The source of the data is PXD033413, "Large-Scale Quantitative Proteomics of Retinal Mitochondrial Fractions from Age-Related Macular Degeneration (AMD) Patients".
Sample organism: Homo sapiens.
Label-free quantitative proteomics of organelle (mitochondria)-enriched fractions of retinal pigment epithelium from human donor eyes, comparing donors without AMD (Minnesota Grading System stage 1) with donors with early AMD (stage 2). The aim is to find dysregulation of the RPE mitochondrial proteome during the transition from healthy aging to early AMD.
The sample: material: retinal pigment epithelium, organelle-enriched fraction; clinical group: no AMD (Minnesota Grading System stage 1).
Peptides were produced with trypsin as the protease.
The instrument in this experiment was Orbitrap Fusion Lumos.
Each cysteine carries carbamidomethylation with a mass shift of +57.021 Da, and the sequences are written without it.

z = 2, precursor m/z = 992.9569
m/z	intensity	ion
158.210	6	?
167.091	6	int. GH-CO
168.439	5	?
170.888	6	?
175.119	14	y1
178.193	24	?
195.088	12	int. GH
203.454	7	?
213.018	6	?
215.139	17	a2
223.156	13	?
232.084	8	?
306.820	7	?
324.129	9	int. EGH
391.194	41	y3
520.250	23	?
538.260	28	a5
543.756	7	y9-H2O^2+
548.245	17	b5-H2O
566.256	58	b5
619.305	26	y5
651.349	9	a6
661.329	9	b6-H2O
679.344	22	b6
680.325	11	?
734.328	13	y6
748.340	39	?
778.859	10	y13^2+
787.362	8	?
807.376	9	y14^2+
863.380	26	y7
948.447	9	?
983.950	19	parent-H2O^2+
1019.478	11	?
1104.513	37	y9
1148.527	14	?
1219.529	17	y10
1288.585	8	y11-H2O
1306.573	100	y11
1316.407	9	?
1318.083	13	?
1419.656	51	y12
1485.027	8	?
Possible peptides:
* ELEGHISDLQEDLDSER | 0.99
Formula: C81H129N23O35 | Calculated monoisotopic mass: 1983.9021 Da | Mass error: -1.5 ppm | Intensity explained: 72% | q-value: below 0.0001 | Stretches of unproven order: E1-E3, L9-Q10, L13-D14, S15-E16